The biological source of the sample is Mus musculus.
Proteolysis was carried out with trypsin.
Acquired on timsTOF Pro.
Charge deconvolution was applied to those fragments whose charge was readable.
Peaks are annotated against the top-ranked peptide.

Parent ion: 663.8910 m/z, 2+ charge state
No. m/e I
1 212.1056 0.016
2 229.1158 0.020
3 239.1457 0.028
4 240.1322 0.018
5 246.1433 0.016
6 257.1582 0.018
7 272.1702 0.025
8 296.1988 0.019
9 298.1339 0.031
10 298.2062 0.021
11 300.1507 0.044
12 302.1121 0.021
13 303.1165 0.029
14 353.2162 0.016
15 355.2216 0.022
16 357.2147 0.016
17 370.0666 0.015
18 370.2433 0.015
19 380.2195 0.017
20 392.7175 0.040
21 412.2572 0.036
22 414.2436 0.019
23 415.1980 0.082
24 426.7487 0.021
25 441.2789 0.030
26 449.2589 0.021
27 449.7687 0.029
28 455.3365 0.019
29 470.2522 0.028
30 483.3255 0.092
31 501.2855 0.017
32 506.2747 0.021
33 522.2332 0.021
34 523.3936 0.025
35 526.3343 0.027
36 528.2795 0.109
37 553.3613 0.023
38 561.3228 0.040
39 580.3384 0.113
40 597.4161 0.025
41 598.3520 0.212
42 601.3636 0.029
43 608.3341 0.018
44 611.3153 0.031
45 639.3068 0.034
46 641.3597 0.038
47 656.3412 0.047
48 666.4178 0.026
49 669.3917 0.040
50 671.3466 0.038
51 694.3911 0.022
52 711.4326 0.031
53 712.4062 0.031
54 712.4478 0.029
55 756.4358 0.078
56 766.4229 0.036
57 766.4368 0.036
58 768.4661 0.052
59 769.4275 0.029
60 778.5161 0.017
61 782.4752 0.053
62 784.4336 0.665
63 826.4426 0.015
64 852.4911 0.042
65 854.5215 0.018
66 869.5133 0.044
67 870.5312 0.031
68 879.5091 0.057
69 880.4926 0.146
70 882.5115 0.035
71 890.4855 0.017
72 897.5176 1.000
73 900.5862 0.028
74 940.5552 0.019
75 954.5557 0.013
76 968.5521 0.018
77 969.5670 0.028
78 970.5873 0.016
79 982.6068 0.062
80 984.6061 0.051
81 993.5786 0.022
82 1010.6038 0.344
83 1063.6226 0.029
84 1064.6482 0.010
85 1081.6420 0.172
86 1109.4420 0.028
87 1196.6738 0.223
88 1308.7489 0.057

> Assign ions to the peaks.
  897.5176 b(7)
  784.4336 b(6)
  1010.6038 b(8)
  598.3520 b(5)
  1081.6420 b(9)
  880.4926 b(7)-NH3
  580.3384 b(5)-H2O
  528.2795 internal-LLDW
  483.3255 b(4)
  415.1980 internal-LDW
  756.4358 a(6)
  982.6068 a(8)
  879.5091 b(7)-H2O
  300.1507 y(3)-NH3
  869.5133 a(7)
  392.7175 b(6)^2
  766.4229 b(6)-H2O
  712.4062 y(6)-NH3
  1063.6226 b(9)-H2O
  239.1457 b(2)-H2O
  993.5786 b(8)-NH3
  449.2589 b(7)^2
  302.1121 internal-DW
  229.1158 y(2)-NH3
  257.1582 b(2)
  240.1322 b(2)-NH3
  353.2162 b(3)-NH3
  246.1433 y(2)
  826.4426 y(7)-H2O
  370.2433 b(3)

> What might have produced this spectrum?
KQLLDWLLANL
Probability correct: 99%

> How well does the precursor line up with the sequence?
The expected m/z is 663.8926, making the error -2.5 ppm.

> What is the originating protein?
A-kinase anchor protein 4 (Akap4, Q60662), residues 839 to 849 (not unique: other genes encoding it, 1).

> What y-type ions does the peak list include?
y2.